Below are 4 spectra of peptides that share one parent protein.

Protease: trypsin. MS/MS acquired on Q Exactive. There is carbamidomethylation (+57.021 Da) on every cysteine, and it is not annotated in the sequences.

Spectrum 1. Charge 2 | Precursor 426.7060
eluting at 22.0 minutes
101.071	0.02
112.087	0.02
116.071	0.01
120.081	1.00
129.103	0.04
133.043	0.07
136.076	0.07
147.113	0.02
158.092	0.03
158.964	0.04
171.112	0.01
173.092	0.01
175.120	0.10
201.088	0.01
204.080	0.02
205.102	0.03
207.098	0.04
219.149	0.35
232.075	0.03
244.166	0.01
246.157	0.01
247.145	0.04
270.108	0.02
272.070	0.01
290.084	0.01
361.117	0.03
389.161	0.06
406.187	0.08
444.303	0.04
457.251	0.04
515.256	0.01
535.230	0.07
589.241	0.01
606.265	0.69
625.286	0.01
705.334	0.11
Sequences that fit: {"FVAECAR": "99%"}
Ion assignments: imm R-NH3 at 112.087, imm F at 120.081, imm C(cam) at 133.043, y1-NH3 at 158.092, VA internal at 171.112, AE-CO internal at 173.092, y1 at 175.120, AE internal at 201.088, CA-CO internal at 204.080, a2 at 219.149, CA internal at 232.075, y2 at 246.157, b2 at 247.145, AEC internal at 361.117, y3-NH3 at 389.161, y3 at 406.187, y4 at 535.230, b5-H2O at 589.241, y5 at 606.265, y6 at 705.334

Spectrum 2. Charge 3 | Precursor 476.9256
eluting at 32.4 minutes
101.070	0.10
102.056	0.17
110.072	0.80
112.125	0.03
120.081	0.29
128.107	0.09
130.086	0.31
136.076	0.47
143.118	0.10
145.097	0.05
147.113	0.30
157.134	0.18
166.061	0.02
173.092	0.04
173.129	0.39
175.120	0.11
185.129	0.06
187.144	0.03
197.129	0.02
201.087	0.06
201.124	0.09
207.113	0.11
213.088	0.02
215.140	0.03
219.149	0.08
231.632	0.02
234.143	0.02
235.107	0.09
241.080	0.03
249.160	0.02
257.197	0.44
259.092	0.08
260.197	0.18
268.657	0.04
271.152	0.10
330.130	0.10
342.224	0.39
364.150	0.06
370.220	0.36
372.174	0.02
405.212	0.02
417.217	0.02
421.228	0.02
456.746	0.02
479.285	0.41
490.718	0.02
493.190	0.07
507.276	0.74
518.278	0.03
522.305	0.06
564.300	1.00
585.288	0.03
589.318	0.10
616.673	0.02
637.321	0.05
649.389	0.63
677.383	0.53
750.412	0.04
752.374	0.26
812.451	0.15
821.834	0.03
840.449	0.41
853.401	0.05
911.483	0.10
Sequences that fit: {"RNVHGIYAEELK": "99%"}
Ion assignments: imm E at 102.056, imm H at 110.072, y1-NH3 at 130.086, imm Y at 136.076, y1 at 147.113, AE-CO internal at 173.092, AE internal at 201.087, YA-CO internal at 207.113, YA internal at 235.107, EE-H2O internal at 241.080, EE internal at 259.092, y2 at 260.197, b2 at 271.152, AEE internal at 330.130, a3 at 342.224, YAE internal at 364.150, b3 at 370.220, EEL internal at 372.174, GIYA internal at 405.212, a4 at 479.285, YAEE internal at 493.190, b4 at 507.276, y4 at 518.278, b5 at 564.300, b10++ at 585.288, y5 at 589.318, a6 at 649.389, b6 at 677.383, y6 at 752.374, a7 at 812.451, b7 at 840.449, b8 at 911.483

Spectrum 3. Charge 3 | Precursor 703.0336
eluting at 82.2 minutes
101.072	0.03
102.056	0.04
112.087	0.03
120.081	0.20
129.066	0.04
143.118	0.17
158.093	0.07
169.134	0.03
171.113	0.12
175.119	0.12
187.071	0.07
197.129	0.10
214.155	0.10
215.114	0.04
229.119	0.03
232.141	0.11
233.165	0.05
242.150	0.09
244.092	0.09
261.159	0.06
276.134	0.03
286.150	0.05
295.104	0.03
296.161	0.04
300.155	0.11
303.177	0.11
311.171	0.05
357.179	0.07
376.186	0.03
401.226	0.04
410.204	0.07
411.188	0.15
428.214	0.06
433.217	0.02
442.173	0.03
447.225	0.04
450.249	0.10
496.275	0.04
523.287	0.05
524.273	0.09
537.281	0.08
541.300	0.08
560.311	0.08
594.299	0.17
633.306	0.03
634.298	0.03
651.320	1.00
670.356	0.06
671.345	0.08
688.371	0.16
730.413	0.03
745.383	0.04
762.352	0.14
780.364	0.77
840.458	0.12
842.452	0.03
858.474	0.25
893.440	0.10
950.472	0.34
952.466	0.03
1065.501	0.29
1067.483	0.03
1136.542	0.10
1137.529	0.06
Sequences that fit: {"QIADLFLGLADGLEGGSFAGR": "99%"}
Ion assignments: a1 at 101.072, imm E at 102.056, imm R-NH3 at 112.087, imm F at 120.081, AG internal at 129.066, LG-CO internal at 143.118, y1-NH3 at 158.093, LG internal at 171.113, y1 at 175.119, AD internal at 187.071, a2 at 214.155, y2-NH3 at 215.114, DL internal at 229.119, y2 at 232.141, LF-CO internal at 233.165, b2 at 242.150, ADG internal at 244.092, LF internal at 261.159, FAG internal at 276.134, y3-NH3 at 286.150, b3-NH3 at 296.161, IAD internal at 300.155, y3 at 303.177, GLAD internal at 357.179, DLF internal at 376.186, b4-H2O at 410.204, b4-NH3 at 411.188, b4 at 428.214, y4-NH3 at 433.217, y9++ at 447.225, y4 at 450.249, b5-H2O at 523.287, b5-NH3 at 524.273, y5 at 537.281, b5 at 541.300, y6 at 594.299, y7-H2O at 633.306, y7-NH3 at 634.298, y7 at 651.320, b6-H2O at 670.356, b6-NH3 at 671.345, b6 at 688.371, y8-H2O at 762.352, y8 at 780.364, b8-H2O at 840.458, b8 at 858.474, y9 at 893.440, y10 at 950.472, y11 at 1065.501, y12 at 1136.542

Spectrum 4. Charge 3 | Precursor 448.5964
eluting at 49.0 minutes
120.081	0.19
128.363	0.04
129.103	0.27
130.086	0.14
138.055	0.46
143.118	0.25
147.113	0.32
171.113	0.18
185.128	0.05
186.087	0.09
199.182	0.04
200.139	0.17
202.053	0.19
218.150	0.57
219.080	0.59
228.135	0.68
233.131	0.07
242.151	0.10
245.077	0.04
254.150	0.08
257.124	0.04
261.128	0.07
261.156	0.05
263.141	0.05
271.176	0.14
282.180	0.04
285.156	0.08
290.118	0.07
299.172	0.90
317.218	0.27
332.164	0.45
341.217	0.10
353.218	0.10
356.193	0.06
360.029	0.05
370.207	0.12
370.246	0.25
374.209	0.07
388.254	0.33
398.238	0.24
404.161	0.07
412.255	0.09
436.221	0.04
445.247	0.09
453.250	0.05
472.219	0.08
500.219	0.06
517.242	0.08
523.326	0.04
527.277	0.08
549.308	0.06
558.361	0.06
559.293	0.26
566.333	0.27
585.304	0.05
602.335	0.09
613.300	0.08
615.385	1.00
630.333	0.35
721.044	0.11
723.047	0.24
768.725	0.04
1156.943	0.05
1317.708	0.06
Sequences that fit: {"AM(+15.99)LLNAVGGIAVAK": "99%"}
Ion assignments: y1-H2O at 129.103, y1-NH3 at 130.086, AV-CO internal at 143.118, y1 at 147.113, AV internal at 171.113, IA internal at 185.128, NA internal at 186.087, y2-H2O at 200.139, y2 at 218.150, b2 at 219.080, LN internal at 228.135, M(+15.99)L-CO internal at 233.131, GIA internal at 242.151, M(+15.99)L internal at 261.128, NAV internal at 285.156, LNA internal at 299.172, y3 at 317.218, b3 at 332.164, LLN internal at 341.217, y4-H2O at 370.246, M(+15.99)LL internal at 374.209, y4 at 388.254, LNAV internal at 398.238, LLNA internal at 412.255, b4 at 445.247, y6 at 558.361, b5 at 559.293, b6-CH4SO at 566.333, a6 at 602.335, b6-NH3 at 613.300, y7 at 615.385, b6 at 630.333

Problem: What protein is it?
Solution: Glycine reductase complex protein GrdD (grdD, S5ZS10, Treponema pedis).

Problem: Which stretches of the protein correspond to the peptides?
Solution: QIADLFLGLADGLEGGSFAGR (6-26), AMLLNAVGGIAVAK (139-152), FVAECAR (273-279), RNVHGIYAEELK (280-291).

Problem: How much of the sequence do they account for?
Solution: That is 54 of 384 residues, so 14%.